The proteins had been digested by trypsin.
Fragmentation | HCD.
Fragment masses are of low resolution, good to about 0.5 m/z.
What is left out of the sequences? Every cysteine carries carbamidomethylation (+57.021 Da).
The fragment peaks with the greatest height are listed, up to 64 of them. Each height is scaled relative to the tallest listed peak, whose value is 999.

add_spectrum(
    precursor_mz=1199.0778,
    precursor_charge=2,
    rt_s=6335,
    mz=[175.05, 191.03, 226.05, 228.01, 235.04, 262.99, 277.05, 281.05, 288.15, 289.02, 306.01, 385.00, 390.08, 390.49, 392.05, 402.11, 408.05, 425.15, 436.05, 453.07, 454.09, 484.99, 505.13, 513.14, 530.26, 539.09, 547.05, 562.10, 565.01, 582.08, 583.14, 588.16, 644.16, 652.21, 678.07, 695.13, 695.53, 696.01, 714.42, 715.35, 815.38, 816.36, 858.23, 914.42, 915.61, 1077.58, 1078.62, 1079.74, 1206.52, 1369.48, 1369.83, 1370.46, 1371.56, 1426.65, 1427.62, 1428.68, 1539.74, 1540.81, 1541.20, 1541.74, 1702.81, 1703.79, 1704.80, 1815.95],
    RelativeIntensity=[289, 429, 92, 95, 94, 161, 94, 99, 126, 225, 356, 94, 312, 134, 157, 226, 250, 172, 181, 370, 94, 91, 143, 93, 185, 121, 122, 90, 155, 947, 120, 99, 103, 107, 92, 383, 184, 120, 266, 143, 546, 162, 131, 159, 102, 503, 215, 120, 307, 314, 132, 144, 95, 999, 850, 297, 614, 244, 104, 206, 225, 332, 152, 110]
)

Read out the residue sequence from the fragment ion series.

From precursor m/z 1199.0778 and charge 2+, the neutral mass comes to 2396.141 Da.

y-ion ladder, read starting at the C-terminus, from H2O plus a proton (19.018):
y1 175.05: +156.03 = R
y2 288.15: +113.10 = L/I
y3 402.11: +113.96 = N
y4 530.26: +128.15 = K/Q
y6 714.42: +184.16 = tentatively A + L/I, or P + S, order unknown
y7 815.38: +100.96 = T
y8 914.42: +99.04 = V
y9 1077.58: +163.16 = Y
y10 1206.52: +128.94 = E
y11 1369.48: +162.96 = Y
y12 1426.65: +57.17 = G
y13 1539.74: +113.09 = L/I
y14 1702.81: +163.07 = Y
y15 1815.95: +113.14 = L/I
From the end of the y ladder to the whole peptide (MH+): 581.20 = an unresolved gap

Reading from the N-terminal end, the b series starts at a proton (1.007):
b? 191.03: +190.02 = an unresolved gap
b? 306.01: +114.98 = D
b? 453.07: +147.06 = F
b? 582.08: +129.01 = E
b? 695.13: +113.05 = L/I
b? 858.23: +163.10 = Y

Combined: <gap 190.02>DFELYLGYEYVT<gap 184.16>(K/Q)NLR. These steps give only the mass of each gap. Mass does not tell L from I, so L stands for either.

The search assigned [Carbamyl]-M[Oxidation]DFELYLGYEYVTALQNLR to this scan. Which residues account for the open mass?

[Carbamyl]-M[Oxidation] weighs 190.041, for the gap of 190.02.
AL weighs 184.121, for the gap of 184.16.
Peptide mass: 2396.136 Da (calculated).

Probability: 90%
Fragment ions: 175.05 is y1, 191.03 is b1, 288.15 is y2, 289.02 is b2-NH3, 306.01 is b2, 402.11 is y3, 425.15 is a3, 436.05 is b3-NH3, 453.07 is b3, 454.09 is b3 isotope, 513.14 is y4-NH3, 530.26 is y4, 582.08 is b4, 583.14 is b4 isotope, 695.13 is b5, 714.42 is y6, 715.35 is y6 isotope, 815.38 is y7, 816.36 is y7 isotope, 858.23 is b6, 914.42 is y8, 915.61 is y8 isotope, 1077.58 is y9, 1078.62 is y9 isotope, 1206.52 is y10, 1369.48 is y11, 1426.65 is y12, 1427.62 is y12 isotope, 1539.74 is y13, 1540.81 is y13 isotope, 1702.81 is y14, 1815.95 is y15